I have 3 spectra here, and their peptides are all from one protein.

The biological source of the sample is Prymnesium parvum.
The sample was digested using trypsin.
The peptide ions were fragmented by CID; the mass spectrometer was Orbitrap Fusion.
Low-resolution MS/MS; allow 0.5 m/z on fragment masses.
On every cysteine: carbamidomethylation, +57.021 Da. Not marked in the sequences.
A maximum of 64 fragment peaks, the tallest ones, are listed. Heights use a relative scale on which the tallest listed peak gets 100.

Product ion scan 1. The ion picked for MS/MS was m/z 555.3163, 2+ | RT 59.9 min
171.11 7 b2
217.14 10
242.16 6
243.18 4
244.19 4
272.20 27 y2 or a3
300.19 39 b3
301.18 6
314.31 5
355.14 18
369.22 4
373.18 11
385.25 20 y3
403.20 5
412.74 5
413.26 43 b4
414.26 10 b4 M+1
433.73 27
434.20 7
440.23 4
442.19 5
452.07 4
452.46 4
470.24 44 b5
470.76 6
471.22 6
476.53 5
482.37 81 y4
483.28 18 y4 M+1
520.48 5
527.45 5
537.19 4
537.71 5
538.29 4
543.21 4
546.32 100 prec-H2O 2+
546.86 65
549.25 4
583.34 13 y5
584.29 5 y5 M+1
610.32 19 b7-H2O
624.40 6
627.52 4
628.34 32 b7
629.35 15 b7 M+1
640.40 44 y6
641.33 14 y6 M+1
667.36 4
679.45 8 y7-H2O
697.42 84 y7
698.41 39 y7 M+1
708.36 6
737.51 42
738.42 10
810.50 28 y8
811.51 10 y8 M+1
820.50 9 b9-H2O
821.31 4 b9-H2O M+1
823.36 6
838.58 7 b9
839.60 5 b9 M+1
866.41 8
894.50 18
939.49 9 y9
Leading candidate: VAELGGTPLPR
How sure: near certain, 99%

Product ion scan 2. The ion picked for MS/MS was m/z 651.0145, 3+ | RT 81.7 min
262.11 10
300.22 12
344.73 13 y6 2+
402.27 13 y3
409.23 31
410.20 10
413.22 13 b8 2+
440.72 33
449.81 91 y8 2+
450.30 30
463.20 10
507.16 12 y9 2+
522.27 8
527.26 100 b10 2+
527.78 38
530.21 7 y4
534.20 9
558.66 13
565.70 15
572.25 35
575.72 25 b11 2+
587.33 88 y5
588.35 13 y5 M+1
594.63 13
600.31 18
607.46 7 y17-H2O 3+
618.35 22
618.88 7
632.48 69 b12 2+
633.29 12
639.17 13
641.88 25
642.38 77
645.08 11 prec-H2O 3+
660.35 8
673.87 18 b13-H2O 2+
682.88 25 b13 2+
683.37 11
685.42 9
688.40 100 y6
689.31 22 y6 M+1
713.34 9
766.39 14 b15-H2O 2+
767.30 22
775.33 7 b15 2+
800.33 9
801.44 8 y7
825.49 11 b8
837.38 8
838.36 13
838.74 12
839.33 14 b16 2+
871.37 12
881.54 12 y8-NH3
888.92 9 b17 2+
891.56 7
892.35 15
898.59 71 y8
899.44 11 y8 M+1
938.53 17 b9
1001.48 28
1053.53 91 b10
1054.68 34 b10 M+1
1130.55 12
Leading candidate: LPGSVHYALDPLTGQQVR
How sure: near certain, 99%

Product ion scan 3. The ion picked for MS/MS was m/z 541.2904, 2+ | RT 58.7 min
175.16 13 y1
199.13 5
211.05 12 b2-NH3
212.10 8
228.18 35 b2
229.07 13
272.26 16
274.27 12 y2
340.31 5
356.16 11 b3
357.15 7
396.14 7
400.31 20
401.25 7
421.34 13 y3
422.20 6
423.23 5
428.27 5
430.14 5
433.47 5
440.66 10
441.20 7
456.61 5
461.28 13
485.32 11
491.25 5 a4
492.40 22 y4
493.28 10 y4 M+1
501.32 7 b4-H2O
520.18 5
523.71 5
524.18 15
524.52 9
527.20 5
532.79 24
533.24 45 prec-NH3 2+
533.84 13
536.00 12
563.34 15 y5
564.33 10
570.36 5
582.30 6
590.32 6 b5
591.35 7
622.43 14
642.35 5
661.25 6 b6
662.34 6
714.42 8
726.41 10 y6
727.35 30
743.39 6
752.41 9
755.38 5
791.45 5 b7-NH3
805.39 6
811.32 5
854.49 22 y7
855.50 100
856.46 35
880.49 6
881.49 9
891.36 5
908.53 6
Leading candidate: VQQYAAFVR
How sure: near certain, 99%

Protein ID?
SURP motif domain-containing protein (AB1Y20_019295, A0AB34JRE1).

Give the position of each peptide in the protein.
VAELGGTPLPR (82-92), VQQYAAFVR (218-226), LPGSVHYALDPLTGQQVR (349-366).

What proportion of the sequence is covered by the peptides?
They cover 38 of 578 residues (7%).